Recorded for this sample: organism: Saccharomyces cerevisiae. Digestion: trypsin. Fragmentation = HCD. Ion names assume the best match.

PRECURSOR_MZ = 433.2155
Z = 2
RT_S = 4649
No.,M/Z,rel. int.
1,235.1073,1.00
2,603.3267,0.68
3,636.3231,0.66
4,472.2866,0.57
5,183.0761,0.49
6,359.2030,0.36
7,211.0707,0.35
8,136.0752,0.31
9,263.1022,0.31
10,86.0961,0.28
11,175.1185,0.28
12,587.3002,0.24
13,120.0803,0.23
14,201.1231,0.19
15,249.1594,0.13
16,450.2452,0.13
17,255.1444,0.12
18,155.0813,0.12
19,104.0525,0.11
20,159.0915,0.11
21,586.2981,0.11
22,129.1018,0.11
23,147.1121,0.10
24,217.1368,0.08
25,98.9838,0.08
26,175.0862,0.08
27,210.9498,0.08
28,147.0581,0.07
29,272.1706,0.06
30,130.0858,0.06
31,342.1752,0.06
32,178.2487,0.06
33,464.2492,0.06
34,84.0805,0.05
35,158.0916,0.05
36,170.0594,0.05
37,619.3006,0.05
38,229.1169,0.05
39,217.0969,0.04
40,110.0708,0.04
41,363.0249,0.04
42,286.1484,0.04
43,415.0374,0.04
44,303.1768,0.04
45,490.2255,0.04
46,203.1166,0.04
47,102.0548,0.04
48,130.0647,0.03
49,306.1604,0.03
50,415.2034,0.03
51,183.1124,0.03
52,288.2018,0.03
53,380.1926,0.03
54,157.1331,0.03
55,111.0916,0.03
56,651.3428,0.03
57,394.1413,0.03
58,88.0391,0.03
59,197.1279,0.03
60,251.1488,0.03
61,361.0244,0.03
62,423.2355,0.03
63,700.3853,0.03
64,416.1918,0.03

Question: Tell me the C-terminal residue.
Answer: Arginine, symbol R.

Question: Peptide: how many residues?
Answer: Length: 7 residues.

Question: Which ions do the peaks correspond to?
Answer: y1+ = 175.1185 | y2+ = 272.1706 | y3+ = 359.2030 | y4+ = 472.2866 | y5+ = 603.3267 | b2+ = 263.1022 | b3+ = 394.1413 | y1-NH3+ = 158.0916 | y2-NH3+ = 255.1444 | y3-NH3+ = 342.1752 | y5-NH3+ = 586.2981 | a1+ = 88.0391 | a2+ = 235.1073 | int(IS-H2O) = 183.1124 | int(IS) = 201.1231 | imm L/I = 86.0961 | imm M = 104.0525 | imm F = 120.0803

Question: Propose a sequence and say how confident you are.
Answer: DFMISPR
How sure: 0.99
Alternative assignments: none

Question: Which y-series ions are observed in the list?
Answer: y1, y2, y3, y4 and y5.

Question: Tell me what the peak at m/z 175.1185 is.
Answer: It is y1+ at m/z 175.1185: the last residue (R), charge 1+.

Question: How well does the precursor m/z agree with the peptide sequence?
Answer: Theory gives m/z 433.2155; the error is then +0.1 ppm.

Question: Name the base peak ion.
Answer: The signal at m/z 235.1073 corresponds to a2+, namely the first 2 residues (DF), charge 1+, minus CO.